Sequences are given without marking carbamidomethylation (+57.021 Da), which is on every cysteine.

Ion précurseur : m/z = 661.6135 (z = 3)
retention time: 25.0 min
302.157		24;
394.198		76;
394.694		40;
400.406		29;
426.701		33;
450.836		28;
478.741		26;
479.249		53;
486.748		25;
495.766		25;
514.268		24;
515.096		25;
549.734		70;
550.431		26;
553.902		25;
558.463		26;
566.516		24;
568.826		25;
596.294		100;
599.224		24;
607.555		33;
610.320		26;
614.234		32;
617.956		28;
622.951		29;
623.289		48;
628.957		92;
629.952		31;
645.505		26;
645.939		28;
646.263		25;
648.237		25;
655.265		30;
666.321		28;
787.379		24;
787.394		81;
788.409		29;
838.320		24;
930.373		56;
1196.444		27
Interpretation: ERVPDS[Phospho]PS[Phospho]PAPSLEEGR
Certainty: 0.90
Other candidates: nothing close
Modifications: phosphorylation on S6 and phosphorylation on S8; Elemental formula: C76H125N23O35P2; Monoisotopic mass: 1981.8184 Da; Explained intensity: 31%; Bonds covered: 2 of 16; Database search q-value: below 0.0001; Protein's organism: Homo sapiens; Precursor neutral mass: 1981.819 Da
Matched peaks: {"628.96": "p-H3PO4(3+)", "787.39": "y7", "394.20": "y7(2+)", "549.73": "b10-H3PO4(2+)", "930.37": "b8-H3PO4", "666.32": "b6-H3PO4", "1196.44": "b10", "302.16": "y5(2+)"}

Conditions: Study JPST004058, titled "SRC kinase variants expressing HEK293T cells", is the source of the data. Origin (species): Homo sapiens. The sample: strain: HEK293T; material: cell lysate; extract: TiO2 phosphopeptide enrichment. Proteins were proteolysed with trypsin.